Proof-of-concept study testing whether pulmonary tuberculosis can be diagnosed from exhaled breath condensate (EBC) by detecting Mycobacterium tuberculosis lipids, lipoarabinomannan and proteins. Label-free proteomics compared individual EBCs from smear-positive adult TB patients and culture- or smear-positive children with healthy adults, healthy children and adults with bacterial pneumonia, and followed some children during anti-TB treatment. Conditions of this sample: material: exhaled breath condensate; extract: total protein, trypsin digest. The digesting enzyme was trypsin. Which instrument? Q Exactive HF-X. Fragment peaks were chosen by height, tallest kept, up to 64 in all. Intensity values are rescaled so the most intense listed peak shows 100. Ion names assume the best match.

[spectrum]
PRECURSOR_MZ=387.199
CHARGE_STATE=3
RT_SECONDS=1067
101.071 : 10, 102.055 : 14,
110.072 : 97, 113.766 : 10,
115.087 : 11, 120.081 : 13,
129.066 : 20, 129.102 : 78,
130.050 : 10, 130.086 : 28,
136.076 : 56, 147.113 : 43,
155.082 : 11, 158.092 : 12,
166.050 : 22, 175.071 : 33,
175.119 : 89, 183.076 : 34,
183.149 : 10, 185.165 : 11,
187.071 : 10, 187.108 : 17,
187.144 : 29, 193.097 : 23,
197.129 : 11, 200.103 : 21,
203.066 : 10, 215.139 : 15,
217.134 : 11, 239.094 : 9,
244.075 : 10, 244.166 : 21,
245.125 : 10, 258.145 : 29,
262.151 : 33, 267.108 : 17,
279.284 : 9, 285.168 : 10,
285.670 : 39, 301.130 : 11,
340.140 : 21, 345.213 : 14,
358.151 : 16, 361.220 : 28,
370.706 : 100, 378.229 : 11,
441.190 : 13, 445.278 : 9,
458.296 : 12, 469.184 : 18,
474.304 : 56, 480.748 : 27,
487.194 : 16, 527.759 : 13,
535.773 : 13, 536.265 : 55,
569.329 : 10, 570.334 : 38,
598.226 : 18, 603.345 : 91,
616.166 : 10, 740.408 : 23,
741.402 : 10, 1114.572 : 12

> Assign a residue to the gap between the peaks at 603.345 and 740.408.
Gap 137.063: histidine (H), residue mass 137.059.

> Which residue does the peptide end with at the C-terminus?
Arginine, written R.

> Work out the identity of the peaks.
  175.119 y1 +R
  262.151 y2 +S
  361.220 y3 +V
  474.304 y4 +L
  603.345 y5 +E
  740.408 y6 +H
  370.706 y6++
  480.748 y8++ +GY
  200.103 b2 +AQ
  158.092 y1-NH3
  245.125 y2-NH3
  535.773 y9-H2O++
  536.265 y9-NH3++
  183.076 b2-NH3
  187.108 int VS
  267.108 int HE
  301.130 int YH
  358.151 int GYH
  487.194 int GYHE
  101.071 imm. Q
  102.055 imm. E
  110.072 imm. H
  136.076 imm. Y

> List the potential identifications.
{"AQGYHELVSR": 0.99}